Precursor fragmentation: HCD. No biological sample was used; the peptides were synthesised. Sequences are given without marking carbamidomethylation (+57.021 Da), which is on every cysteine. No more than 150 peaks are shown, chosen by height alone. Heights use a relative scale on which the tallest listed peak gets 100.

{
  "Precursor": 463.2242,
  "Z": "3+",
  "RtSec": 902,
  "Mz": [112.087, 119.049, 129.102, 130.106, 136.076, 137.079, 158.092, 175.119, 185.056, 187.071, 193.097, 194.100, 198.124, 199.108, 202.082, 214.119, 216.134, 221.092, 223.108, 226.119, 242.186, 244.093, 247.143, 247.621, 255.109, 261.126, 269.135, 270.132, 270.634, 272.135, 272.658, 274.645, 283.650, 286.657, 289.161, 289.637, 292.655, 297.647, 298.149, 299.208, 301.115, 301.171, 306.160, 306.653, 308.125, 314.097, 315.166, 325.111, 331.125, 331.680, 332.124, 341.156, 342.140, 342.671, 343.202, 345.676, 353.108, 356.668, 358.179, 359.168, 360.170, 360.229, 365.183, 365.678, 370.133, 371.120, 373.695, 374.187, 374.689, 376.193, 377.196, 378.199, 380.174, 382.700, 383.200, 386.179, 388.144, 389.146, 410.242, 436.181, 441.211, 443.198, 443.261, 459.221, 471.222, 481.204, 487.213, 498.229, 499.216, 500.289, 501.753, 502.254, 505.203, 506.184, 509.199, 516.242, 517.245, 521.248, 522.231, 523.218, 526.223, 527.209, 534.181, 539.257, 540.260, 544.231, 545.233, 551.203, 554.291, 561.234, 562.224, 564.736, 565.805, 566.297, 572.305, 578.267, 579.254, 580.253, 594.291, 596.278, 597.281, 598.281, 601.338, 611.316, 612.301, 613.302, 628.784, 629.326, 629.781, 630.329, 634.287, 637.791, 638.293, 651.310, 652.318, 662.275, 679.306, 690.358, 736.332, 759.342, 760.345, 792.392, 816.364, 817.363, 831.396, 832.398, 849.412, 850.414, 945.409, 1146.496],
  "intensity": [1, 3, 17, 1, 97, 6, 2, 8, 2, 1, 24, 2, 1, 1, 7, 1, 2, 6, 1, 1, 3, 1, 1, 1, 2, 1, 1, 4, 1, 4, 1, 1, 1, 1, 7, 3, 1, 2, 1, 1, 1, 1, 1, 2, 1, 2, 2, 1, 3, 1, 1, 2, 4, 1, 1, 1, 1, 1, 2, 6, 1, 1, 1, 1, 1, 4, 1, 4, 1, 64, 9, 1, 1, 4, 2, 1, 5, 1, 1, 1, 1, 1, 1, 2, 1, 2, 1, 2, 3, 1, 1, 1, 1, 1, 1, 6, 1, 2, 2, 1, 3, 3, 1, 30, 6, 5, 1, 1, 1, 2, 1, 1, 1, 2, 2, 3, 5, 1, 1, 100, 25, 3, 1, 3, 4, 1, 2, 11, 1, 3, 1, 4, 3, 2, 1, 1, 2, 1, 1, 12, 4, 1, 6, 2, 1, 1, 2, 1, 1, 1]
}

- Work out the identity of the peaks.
  m/z 175.119: y1 +R
m/z 289.161: y2 +N
m/z 376.193: y3 +S
m/z 539.257: y4 +Y
m/z 270.132: y4^2
m/z 596.278: y5 +G
m/z 759.342: y6 +Y
m/z 380.174: y6^2
m/z 816.364: y7 +G
m/z 945.409: y8 +E
m/z 637.791: y11^2 +KSN
m/z 242.186: b2 +IK
m/z 443.261: b4 +SN
m/z 572.305: b5 +E
m/z 286.657: b5^2
m/z 629.326: b6 +G
m/z 315.166: b6^2
m/z 792.392: b7 +Y
m/z 849.412: b8 +G
m/z 158.092: y1-NH3
m/z 272.135: y2-NH3
m/z 359.168: y3-NH3
m/z 521.248: y4-H2O
m/z 522.231: y4-NH3
m/z 261.126: y4-H2O^2
m/z 578.267: y5-H2O
m/z 579.254: y5-NH3
m/z 289.637: y5-H2O^2
m/z 564.736: y10-H2O^2
m/z 628.784: y11-H2O^2
m/z 554.291: b5-H2O
m/z 611.316: b6-H2O
m/z 612.301: b6-NH3
m/z 306.160: b6-H2O^2
m/z 306.653: b6-NH3^2
m/z 831.396: b8-H2O
m/z 498.229: b9-NH3^2
m/z 187.071: internal EG
m/z 193.097: internal GY-CO
m/z 198.124: internal KS-H2O
m/z 202.082: internal SN
m/z 216.134: internal KS
m/z 221.092: internal GY
m/z 244.093: internal NE
m/z 301.115: internal NEG
m/z 308.125: internal GYS
m/z 331.125: internal SNE
m/z 388.144: internal SNEG
m/z 459.221: internal KSNE
m/z 112.087: immonium R-NH3
m/z 136.076: immonium Y
m/z 137.079: immonium Y+i
m/z 194.100: internal GY-CO+i
m/z 270.634: y4^2+i
m/z 360.170: y3-NH3+i
m/z 377.196: y3+i
m/z 378.199: y3+2i
m/z 389.146: internal SNEG+i
m/z 540.260: y4+i
m/z 580.253: y5-NH3+i
m/z 597.281: y5+i
m/z 598.281: y5+2i
m/z 613.302: b6-NH3+i
m/z 630.329: b6+i
m/z 638.293: y11^2+i
m/z 760.345: y6+i
m/z 817.363: y7+i
m/z 832.398: b8-H2O+i
m/z 850.414: b8+i

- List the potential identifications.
  #1 IKSNEGYGYSNR	high